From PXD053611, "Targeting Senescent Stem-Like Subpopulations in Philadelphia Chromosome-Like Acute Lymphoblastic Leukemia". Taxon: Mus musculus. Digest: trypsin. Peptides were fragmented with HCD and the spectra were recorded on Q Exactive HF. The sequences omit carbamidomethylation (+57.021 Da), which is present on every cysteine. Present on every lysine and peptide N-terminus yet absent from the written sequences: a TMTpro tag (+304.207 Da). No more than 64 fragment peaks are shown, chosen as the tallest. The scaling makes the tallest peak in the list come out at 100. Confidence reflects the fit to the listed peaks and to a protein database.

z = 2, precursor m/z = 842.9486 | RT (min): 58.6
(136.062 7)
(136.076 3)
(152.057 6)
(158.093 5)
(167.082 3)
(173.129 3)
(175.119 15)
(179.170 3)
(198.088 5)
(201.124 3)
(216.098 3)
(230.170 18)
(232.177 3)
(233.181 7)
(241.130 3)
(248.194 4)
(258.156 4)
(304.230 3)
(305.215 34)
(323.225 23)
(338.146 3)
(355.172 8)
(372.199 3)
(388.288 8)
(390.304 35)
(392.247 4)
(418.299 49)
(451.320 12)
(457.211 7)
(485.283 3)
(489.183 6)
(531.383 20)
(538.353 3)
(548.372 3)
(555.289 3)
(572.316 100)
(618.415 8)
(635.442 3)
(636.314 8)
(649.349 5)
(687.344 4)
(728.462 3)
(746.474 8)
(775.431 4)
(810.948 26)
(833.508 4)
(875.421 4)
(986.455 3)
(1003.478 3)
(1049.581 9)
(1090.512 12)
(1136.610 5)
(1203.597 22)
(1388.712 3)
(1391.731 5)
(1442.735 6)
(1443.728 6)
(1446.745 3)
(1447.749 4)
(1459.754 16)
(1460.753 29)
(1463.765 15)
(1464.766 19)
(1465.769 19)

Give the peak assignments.
175.12	y1
636.31	y5
418.30	b1
531.38	b2
618.42	b3
746.47	b4
833.51	b5
1049.58	b7
1136.61	b8
158.09	y1-NH3
258.16	y2-CH4SO
372.20	y3-CH4SO
485.28	y4-CH4SO
572.32	y5-CH4SO
687.34	y6-CH4SO
875.42	y8-CH4SO
1003.48	y9-CH4SO
1090.51	y10-CH4SO
1203.60	y11-CH4SO
728.46	b4-H2O
390.30	a1
810.95	precursor-CH4SO++
305.22	tag ion

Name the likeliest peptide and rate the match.
ILSQSTDSLNM(ox)R
How sure: confident

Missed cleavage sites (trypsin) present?
No missed sites.